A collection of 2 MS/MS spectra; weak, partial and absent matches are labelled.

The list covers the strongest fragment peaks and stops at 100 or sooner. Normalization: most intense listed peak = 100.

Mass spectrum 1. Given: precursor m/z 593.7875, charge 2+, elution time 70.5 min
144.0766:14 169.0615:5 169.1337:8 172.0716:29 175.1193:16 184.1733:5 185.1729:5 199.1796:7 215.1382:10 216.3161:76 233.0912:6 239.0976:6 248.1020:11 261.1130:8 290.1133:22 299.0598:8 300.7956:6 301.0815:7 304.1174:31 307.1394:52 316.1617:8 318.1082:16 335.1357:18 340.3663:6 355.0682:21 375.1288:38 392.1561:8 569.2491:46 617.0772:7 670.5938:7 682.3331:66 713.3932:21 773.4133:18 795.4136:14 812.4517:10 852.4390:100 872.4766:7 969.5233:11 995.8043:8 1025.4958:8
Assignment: (+57.02)-NYGLLSC(+57.02)FR, more likely than not, 70%; else something else, less likely, 30%
Measured neutral mass: 1185.560 Da
Fragment ions:
* 175.12 = y1
* 569.25 = y4
* 682.33 = y5
* 795.41 = y6
* 852.44 = y7
* 172.07 = b1
* 335.14 = b2
* 392.16 = b3
* 318.11 = b2-NH3
* 375.13 = b3-NH3
* 144.08 = a1
* 307.14 = a2

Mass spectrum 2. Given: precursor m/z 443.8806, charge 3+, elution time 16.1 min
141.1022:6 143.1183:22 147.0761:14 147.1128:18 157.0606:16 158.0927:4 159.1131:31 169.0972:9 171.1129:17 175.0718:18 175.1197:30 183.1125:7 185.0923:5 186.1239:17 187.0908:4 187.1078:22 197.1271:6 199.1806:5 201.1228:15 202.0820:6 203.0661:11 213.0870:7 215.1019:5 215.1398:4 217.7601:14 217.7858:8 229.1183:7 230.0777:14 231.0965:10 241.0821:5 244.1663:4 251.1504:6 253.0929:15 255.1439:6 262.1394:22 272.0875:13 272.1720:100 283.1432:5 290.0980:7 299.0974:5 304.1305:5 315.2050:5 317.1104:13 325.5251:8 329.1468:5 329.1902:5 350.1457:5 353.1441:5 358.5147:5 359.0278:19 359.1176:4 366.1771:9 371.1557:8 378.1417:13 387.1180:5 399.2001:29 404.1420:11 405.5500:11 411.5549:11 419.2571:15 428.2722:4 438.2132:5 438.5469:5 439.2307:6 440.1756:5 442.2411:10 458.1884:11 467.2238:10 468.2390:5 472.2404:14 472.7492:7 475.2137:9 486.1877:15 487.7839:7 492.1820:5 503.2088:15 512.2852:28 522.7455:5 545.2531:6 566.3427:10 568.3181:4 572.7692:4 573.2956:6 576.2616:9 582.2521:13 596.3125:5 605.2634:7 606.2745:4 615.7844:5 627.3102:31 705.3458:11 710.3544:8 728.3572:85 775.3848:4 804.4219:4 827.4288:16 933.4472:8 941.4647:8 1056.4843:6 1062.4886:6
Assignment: VSSDNVTDLHDK, more likely than not, 75%; else something else, less likely, 25%
Measured neutral mass: 1328.620 Da
Fragment ions:
* 147.11 = y1
* 262.14 = y2
* 399.20 = y3
* 512.29 = y4
* 627.31 = y5
* 728.36 = y6
* 827.43 = y7
* 941.46 = y8
* 1056.48 = y9
* 615.78 = y11(2+)
* 187.11 = b2
* 503.21 = b5
* 710.35 = y6-H2O
* 169.10 = b2-H2O
* 371.16 = b4-H2O
* 486.19 = b5-NH3
* 159.11 = a2
* 475.21 = a5
* 272.09 = int SSD-H2O
* 290.10 = int SSD
* 299.10 = int SDN-H2O
* 317.11 = int SDN
* 329.15 = int DNV
* 366.18 = int DLH
* 404.14 = int SSDN
* 467.22 = int TDLH

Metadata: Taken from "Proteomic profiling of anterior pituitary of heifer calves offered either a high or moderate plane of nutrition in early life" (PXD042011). Taxonomy: Bos taurus. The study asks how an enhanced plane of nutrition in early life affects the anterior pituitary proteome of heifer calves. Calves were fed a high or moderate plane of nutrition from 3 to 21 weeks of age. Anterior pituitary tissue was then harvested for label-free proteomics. The sample: material: anterior pituitary; time: 21 weeks of age. Digest: trypsin. Fragmentation: HCD; instrument: Q Exactive HF.